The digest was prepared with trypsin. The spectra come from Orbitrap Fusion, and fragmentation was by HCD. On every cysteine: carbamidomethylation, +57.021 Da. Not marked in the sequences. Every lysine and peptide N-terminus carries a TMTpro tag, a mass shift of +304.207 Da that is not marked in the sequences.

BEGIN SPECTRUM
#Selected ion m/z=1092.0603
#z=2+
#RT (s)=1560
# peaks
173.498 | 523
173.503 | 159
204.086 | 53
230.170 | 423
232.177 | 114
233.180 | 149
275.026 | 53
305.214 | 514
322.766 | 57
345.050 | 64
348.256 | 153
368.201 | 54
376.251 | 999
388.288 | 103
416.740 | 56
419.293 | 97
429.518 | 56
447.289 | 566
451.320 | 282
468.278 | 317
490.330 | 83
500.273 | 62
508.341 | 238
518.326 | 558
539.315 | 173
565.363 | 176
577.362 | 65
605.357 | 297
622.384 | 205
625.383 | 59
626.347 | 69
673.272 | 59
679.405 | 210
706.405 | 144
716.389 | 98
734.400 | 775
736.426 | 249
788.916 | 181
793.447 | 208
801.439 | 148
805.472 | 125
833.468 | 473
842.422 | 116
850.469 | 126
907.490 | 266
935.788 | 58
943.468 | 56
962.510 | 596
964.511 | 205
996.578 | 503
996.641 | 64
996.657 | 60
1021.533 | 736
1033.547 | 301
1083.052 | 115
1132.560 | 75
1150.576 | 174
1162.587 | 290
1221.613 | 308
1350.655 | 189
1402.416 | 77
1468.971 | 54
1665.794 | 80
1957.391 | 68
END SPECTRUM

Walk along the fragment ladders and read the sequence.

The neutral mass of the precursor (m/z 1092.0603, 2+) is 2182.106 Da.

Series: y; read from: C-terminus; start: water plus a proton (19.018):
y1 451.320: +432.302 = K(+304.21)
y2 508.341: +57.021 = G
y3 565.363: +57.022 = G
y4 622.384: +57.021 = G
y5 679.405: +57.021 = G
y6 736.426: +57.021 = G
y7 793.447: +57.021 = G
y8 850.469: +57.022 = G
y9 907.490: +57.021 = G
y10 964.511: +57.021 = G
y11 1021.533: +57.022 = G
y12 1150.576: +129.043 = E
y13 1221.613: +71.037 = A
y14 1350.655: +129.042 = E
y? 1665.794: +315.139 = a gap that fits E + W (order open)
Gap between the last y ion and the whole peptide (MH+): 517.32 = a gap that fits G + R, or N + V, after taking off the terminal +304.21 (order open)

From the N-terminus, the b series, with one proton (1.007) as its origin:
b1 376.251: +375.244 = A with the terminal +304.21
b2 447.289: +71.038 = A
b3 518.326: +71.037 = A
b4 605.357: +87.031 = S
b5 734.400: +129.043 = E
b6 833.468: +99.068 = V
b7 962.510: +129.042 = E
b8 1033.547: +71.037 = A
b9 1162.587: +129.040 = E

The assignment is AAASEVEAEGGGGGGGGGGK, and calculation gives its mass as 2182.111 Da.

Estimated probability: 99%
Matched peaks: 305.214: cleaved tag | 348.256: a1+ | 376.251: b1+ | 419.293: a2+ | 447.289: b2+ | 451.320: y1+ | 490.330: a3+ | 508.341: y2+ | 518.326: b3+ | 565.363: y3+ | 577.362: a4+ | 605.357: b4+ | 622.384: y4+ | 679.405: y5+ | 706.405: a5+ | 716.389: b5-H2O+ | 734.400: b5+ | 736.426: y6+ | 793.447: y7+ | 805.472: a6+ | 833.468: b6+ | 850.469: y8+ | 907.490: y9+ | 962.510: b7+ | 964.511: y10+ | 1021.533: y11+ | 1033.547: b8+ | 1083.052: prec-H2O++ | 1132.560: y12-H2O+ | 1150.576: y12+ | 1162.587: b9+ | 1221.613: y13+ | 1350.655: y14+ | 1665.794: y17+